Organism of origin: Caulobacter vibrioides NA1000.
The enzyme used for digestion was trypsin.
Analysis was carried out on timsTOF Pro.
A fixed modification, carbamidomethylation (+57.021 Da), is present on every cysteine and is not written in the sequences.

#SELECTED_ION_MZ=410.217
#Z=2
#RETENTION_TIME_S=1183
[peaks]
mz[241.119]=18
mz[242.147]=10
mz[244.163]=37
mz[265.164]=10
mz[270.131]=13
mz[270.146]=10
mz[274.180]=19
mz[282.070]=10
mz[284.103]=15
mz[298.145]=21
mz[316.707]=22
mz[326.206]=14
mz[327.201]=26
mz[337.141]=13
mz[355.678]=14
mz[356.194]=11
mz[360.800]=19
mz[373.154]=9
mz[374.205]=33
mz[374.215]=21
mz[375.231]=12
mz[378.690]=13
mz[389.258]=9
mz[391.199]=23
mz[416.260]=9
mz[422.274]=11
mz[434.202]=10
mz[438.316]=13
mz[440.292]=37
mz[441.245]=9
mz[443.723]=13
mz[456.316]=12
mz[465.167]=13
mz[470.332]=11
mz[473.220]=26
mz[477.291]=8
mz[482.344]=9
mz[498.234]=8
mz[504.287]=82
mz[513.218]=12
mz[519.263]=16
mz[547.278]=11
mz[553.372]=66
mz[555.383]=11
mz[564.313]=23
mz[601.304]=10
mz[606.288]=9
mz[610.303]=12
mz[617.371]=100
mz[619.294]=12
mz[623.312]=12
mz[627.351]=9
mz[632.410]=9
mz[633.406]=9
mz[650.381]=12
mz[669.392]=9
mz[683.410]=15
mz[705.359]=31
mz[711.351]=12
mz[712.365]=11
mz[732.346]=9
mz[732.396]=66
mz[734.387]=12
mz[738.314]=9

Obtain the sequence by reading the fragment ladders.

The precursor appears at m/z 410.217 with charge 2+; its neutral mass is 818.419 Da.

y ions read from the C-terminal end; the starting point is water plus a proton (19.018):
y2 244.163: +225.145 = a gap (could be K + P, in either order)
y3 391.199: +147.036 = M(+15.99)
y4 504.287: +113.088 = L/I
y5 617.371: +113.084 = L/I
y6 732.396: +115.025 = D
The last y ion falls 87.03 short of MH+, which corresponds to S

Partial sequence: SDLLM[+15.9949][gap 225.145]. Read L as L or I.

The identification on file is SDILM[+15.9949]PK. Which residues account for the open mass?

PK weighs 225.148, for the gap of 225.145.
The peptide's calculated mass is 818.421 Da.

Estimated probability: 99%
Fragment ions:
m/z 244.163: y2
m/z 298.145: b3-H2O
m/z 327.201: y3-CH4SO
m/z 391.199: y3
m/z 504.287: y4
m/z 553.372: y5-CH4SO
m/z 617.371: y5
m/z 732.396: y6